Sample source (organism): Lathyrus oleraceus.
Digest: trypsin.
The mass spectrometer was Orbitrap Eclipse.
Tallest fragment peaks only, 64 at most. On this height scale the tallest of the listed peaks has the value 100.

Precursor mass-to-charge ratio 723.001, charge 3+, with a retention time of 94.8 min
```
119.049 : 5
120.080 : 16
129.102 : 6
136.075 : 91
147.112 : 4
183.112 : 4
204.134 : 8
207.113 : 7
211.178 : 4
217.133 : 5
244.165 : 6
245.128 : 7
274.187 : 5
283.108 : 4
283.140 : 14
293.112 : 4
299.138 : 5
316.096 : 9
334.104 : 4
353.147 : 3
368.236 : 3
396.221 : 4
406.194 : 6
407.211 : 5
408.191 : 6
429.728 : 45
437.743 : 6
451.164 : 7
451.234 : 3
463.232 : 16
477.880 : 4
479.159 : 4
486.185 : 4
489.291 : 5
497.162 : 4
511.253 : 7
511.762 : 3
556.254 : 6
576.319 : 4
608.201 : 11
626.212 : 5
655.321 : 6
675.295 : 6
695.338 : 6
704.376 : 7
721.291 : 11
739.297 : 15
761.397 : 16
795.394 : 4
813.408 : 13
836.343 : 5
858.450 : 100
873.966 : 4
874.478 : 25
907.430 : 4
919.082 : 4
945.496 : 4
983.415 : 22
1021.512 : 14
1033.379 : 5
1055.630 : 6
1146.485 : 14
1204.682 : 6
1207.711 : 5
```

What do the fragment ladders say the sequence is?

Since the precursor at m/z 723.001 has charge 3+, its neutral mass is 2165.981 Da.

Starting from water plus a proton (19.018), the y series reads from the C-terminus:
y1 147.112: +128.094 = K
y2 204.134: +57.022 = G
y4 463.232: +259.098 = a gap that may be C(+57.02) + V, or M + Q (this step gives no order)
y5 576.319: +113.087 = L/I
y6 704.376: +128.057 = Q
y7 761.397: +57.021 = G
y8 858.450: +97.053 = P
y9 1021.512: +163.062 = Y
Delta (MH+ - last y): 1145.48 = a gap, not read here

From the N-terminus, the b series, with one proton (1.007) as its origin:
b ion 334.104: +333.097 = a gap that may be M(+15.99) + W (this step gives no order)
b ion 497.162: +163.058 = Y
b ion 626.212: +129.050 = E
b ion 739.297: +113.085 = L/I
b ion 836.343: +97.046 = P
b ion 983.415: +147.072 = F
b ion 1146.485: +163.070 = Y

Reading, N- to C-terminus: {333.097}YELPFYYPGQL{259.098}GK (unresolved stretches are given as masses). L is written for L/I.

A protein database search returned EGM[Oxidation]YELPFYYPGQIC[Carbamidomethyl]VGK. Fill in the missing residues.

- EGM[Oxidation]: calculated 333.099, observed 333.097
- C[Carbamidomethyl]V: calculated 259.099, observed 259.098
Whole peptide: calculated 2165.980 Da, measured 2165.981.

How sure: 99%
Fragment matches:
immonium F: 120.080
y_1-H2O: 129.102
immonium Y: 136.075
y_1: 147.112
y_2: 204.134
internal PF-CO: 217.133
internal PF: 245.128
internal PGQ: 283.140
internal YE: 293.112
b_3-H2O: 316.096
b_3: 334.104
internal PGQI: 396.221
internal YEL: 406.194
internal PFY: 408.191
y_8 2+: 429.728
y_4: 463.232
b_4-H2O: 479.159
b_4: 497.162
y_9 2+: 511.253
internal PGQIC[Carbamidomethyl]: 556.254
y_5: 576.319
b_5-H2O: 608.201
b_5: 626.212
internal PGQIC[Carbamidomethyl]V: 655.321
b_6-CH4SO: 675.295
y_6: 704.376
b_6-H2O: 721.291
b_6: 739.297
y_7: 761.397
b_7: 836.343
y_8: 858.450
b_8: 983.415
y_9: 1021.512
b_9: 1146.485